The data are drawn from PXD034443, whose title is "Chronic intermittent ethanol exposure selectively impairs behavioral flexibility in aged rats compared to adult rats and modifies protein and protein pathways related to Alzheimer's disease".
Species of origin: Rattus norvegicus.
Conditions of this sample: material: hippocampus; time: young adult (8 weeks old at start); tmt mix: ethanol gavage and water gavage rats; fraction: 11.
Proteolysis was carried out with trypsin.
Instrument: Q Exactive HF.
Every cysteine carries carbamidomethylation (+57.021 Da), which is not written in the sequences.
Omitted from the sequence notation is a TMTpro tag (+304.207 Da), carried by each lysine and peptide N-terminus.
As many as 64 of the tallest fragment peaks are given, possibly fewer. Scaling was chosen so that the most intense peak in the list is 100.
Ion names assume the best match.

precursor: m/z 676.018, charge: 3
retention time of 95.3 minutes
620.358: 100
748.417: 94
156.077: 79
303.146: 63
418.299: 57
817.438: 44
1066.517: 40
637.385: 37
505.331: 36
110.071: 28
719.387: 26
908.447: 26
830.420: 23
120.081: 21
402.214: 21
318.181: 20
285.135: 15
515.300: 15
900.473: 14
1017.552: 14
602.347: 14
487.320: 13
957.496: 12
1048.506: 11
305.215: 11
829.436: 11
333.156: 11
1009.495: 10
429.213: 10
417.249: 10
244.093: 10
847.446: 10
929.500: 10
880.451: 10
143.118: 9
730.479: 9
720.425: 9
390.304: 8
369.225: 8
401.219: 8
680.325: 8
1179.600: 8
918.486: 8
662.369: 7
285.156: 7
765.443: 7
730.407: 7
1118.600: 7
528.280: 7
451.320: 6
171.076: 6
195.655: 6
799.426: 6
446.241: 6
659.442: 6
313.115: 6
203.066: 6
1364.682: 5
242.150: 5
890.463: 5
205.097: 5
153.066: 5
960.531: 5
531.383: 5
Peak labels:
  156.08 y1 +H
  303.15 y2 +F
  402.21 y3 +V
  515.30 y4 +L
  662.37 y5 +F
  719.39 y6 +G
  847.45 y7 +Q
  960.53 y8 +L
  1017.55 y9 +G
  1118.60 y10 +T
  418.30 b1 +L
  505.33 b2 +S
  620.36 b3 +D
  748.42 b4 +Q
  908.45 b5 +C
  1009.50 b6 +T
  1066.52 b7 +G
  1179.60 b8 +L
  1364.68 b10 +QG
  285.14 y2-H2O
  830.42 y7-NH3
  487.32 b2-H2O
  602.35 b3-H2O
  730.41 b4-H2O
  1048.51 b7-H2O
  390.30 a1
  720.43 a4
  880.45 a5
  203.07 internal SD
  205.10 internal GF
  242.15 internal LQ
  244.09 internal DQ
  318.18 internal GFL
  333.16 internal QGF
  417.25 internal GFLV
  446.24 internal LQGF
  110.07 H immonium
  120.08 F immonium
  305.22 tag ion
Interpretation: LSDQCTGLQGFLVFH - 0.99
Modified residues: only the fixed ones
Formula: C85[13C]7H141N21[15N]2O26S
Calculated monoisotopic mass: 2025.0314 Da
Share of listed intensity explained: 77%
Bonds covered: 14 of 14
Source protein: Tubulin alpha-4A chain (Tuba4a, Q5XIF6)
Position in protein: 125-139
Organism: Rattus norvegicus
Order not shown by the fragments: none